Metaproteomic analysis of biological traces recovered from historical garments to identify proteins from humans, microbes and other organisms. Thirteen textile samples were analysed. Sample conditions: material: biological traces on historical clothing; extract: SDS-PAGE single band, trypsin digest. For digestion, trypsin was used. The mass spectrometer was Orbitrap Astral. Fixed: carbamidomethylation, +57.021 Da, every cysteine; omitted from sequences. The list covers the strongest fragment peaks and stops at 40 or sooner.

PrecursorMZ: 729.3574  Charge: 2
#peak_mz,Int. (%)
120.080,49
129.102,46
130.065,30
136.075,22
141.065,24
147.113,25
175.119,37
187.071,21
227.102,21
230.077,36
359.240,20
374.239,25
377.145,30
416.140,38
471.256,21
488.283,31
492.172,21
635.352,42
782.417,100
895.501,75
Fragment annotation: 147.113 -> y1+; 374.239 -> y3+; 488.283 -> y4+; 635.352 -> y5+; 782.417 -> y6+; 895.501 -> y7+; 187.071 -> b2+; 416.140 -> b4+; 129.102 -> y1-H2O+; 471.256 -> y4-NH3+; 230.077 -> internal-DN; 377.145 -> internal-NDF; 492.172 -> internal-DNDF; 120.080 -> immonium F
Proposed sequence: ADNDFIFFNNLK
Match probability: 99%
Alternative assignments: -
Molecular formula: C68H96N16O20; Precursor mass error: +1.1 ppm; Backbone bonds with an ion: 8 of 11; Observed mass: 1456.700 Da; Residues the ladder does not order: A1-D2, N3-D4, N10-L11